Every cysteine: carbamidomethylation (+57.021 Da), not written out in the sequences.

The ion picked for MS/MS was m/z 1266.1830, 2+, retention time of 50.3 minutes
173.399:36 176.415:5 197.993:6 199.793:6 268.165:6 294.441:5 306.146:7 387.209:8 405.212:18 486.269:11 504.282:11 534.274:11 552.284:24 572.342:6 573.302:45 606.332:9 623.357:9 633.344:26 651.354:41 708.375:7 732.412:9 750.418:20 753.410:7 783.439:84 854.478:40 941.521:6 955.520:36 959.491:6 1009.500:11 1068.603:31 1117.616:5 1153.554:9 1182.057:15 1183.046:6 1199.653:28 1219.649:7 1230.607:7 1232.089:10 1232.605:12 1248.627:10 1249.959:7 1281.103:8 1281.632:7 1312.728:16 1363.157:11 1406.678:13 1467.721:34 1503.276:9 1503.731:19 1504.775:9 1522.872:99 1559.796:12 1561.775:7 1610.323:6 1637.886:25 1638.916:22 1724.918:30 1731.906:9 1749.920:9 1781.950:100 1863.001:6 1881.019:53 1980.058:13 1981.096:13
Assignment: FVSFAVVGSDPILMLTAPIPATER [0.99]
Formula: C117H187N27O33S; Monoisotopic mass: 2530.3505 Da; Mass error: +0.4 ppm; Backbone bonds with an ion: 14 of 23; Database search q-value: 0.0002; From protein: Beta-ketoadipyl-CoA thiolase (pcaF1, A0A0D8FWB8); Protein's organism: Ferrimicrobium acidiphilum; Measured neutral mass: 2530.351 Da; Order not fixed by the main ion series: F1-A5, P11-I12, P18-I19, P20-A21, T22-R24
Labelled peaks: 405.21 [y3 +TER], 573.30 [y5 +PA], 783.44 [y7 +PI], 854.48 [y8 +A], 955.52 [y9 +T], 1068.60 [y10 +L], 1199.65 [y11 +M], 1312.73 [y12 +L], 1522.87 [y14 +PI], 1637.89 [y15 +D], 1724.92 [y16 +S], 1781.95 [y17 +G], 1881.02 [y18 +V], 1980.06 [y19 +V], 552.28 [b5], 651.35 [b6 +V], 750.42 [b7 +V], 1009.50 [b10 +GSD], 1219.65 [b12 +PI], 1863.00 [y18-H2O], 534.27 [b5-H2O], 633.34 [b6-H2O], 732.41 [b7-H2O], 623.36 [a6], 306.15 [SFA internal]

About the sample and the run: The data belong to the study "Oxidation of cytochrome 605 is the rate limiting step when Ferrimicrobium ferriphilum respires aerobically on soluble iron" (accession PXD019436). Taxon: Ferrimicrobium acidiphilum DSM 19497. Sample conditions: run type: fraction series; strain: DSM 19497; material: cells; fraction: basic reverse phase fraction 07. The digestion used trypsin. Tandem mass spectra were obtained on Orbitrap Fusion by means of HCD fragmentation.